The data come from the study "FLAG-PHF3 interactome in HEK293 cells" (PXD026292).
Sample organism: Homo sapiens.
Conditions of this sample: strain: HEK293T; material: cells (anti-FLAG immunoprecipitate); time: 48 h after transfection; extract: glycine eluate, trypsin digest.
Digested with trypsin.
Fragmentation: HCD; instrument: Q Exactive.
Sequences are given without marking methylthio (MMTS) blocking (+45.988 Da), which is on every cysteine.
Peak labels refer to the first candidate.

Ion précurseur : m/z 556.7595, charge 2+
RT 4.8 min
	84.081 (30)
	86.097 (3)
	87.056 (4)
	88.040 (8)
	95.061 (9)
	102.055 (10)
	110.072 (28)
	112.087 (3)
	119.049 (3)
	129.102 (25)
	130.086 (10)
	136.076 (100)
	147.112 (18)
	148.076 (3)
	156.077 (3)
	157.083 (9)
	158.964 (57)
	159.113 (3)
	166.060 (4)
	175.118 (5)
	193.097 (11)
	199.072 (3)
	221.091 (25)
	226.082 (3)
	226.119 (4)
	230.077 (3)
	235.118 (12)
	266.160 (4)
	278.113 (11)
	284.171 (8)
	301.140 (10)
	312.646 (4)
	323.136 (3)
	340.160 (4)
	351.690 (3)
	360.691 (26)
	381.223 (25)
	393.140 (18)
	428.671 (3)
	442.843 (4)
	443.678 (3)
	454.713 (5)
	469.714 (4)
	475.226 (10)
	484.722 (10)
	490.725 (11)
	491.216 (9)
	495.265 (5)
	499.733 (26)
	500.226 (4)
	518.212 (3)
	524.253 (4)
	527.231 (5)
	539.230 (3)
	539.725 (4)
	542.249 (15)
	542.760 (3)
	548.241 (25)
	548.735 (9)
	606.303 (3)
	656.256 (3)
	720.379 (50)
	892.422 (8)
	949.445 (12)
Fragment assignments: 136.076 (imm. Y) | 720.379 (y6) | 84.081 (imm. K-NH3) | 110.072 (imm. H) | 360.691 (y6 2+) | 381.223 (y3) | 129.102 (y1-H2O) | 548.241 (p-NH3 2+) | 221.091 (b2) | 393.140 (b4) | 147.112 (y1) | 949.445 (y9) | 235.118 (internal PH) | 193.097 (a2) | 278.113 (b3) | 475.226 (y9 2+) | 130.086 (y1-NH3) | 284.171 (y2) | 892.422 (y8) | 88.040 (imm. D) | 495.265 (y4) | 87.056 (imm. N) | 266.160 (y2-H2O) | 226.119 (internal PQ) | 340.160 (internal PQN) | 230.077 (internal GGD) | 606.303 (y5-NH3)
Candidate: YGGDPQNPHK, probability 99%
Mods: none
Calculated monoisotopic mass: 1111.5047 Da
Precursor mass error: -0.2 ppm
Intensity explained: 65%
Protein match: Large ribosomal subunit protein uL30m (MRPL30, Q8TCC3)
Location: 56-65
Organism: Homo sapiens
Observed mass: 1111.504 Da